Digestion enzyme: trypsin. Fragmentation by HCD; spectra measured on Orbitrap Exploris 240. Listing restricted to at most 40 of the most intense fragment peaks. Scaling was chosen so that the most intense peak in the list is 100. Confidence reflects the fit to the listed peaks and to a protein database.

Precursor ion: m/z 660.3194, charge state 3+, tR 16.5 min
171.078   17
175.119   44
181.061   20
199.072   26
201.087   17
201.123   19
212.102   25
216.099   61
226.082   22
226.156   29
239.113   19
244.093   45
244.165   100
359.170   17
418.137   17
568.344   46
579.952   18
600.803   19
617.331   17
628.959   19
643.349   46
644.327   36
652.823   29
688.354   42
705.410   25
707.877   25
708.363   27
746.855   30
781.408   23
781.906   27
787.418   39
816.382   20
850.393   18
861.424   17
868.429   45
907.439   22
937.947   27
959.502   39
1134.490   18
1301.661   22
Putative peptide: NEC(pam)FLTHKDDHPNLPK, 0.99
Formula: C86H131N25O27S | Mass error: -0.2 ppm | Bond coverage: 8 of 15 | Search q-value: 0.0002
Ions assigned:
* 216.099 = a2
* 226.082 = b2-H2O
* 226.156 = y2-H2O
* 244.093 = b2
* 244.165 = y2
* 418.137 = b3
* 568.344 = y5
* 600.803 = y10++
* 705.410 = y6
* 707.877 = y12++
* 781.408 = y13++
* 781.906 = y13++ isotope
* 868.429 = y14++
* 1301.661 = y11